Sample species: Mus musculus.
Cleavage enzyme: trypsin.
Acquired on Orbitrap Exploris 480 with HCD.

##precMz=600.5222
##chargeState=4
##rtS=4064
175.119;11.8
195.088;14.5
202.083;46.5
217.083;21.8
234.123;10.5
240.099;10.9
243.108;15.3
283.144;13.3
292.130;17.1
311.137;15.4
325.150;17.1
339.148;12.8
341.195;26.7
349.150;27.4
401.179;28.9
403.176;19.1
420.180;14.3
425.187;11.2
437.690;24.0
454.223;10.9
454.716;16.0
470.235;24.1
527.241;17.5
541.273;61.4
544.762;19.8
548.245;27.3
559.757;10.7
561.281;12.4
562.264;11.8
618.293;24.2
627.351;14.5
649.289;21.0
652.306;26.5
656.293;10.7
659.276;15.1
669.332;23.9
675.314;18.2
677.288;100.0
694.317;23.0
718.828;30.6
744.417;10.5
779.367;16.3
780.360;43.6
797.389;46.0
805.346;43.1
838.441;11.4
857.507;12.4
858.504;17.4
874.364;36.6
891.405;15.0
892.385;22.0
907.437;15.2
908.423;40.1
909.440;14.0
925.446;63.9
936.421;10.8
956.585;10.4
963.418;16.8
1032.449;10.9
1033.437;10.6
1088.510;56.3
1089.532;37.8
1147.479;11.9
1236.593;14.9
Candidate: DERFEQSASNFYQQQAEGHK (prob. 0.99)
Modified residues: none
Elemental formula: C102H147N31O37
Calculated monoisotopic mass: 2398.0574 Da
Intensity explained: 75%
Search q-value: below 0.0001
Organism: Mus musculus
Precursor neutral mass: 2398.060 Da
Assignments:
b5	677.288
y8	925.446
y5	541.273
y9	1088.510
SN internal	202.083
y7	797.389
y7-NH3	780.360
b6	805.346
y8-NH3	908.423
b7-H2O	874.364
y12^2+	718.828
b3	401.179
SNF internal	349.150
b4	548.245
y3	341.195
y6-NH3	652.306
y10^2+	618.293
y4	470.235
b7-H2O^2+	437.690
y6	669.332
b7	892.385
a2	217.083
a5	649.289
y9^2+	544.762
b6^2+	403.176
y11^2+	675.314
YQ internal	292.130
b8	963.418
y8-NH3^2+	454.716
FY internal	311.137
y8-H2O	907.437
b5-H2O	659.276
GH internal	195.088
FY-CO internal	283.144
b5^2+	339.148
RFEQ internal	561.281
ERFE internal	562.264
y8-H2O^2+	454.223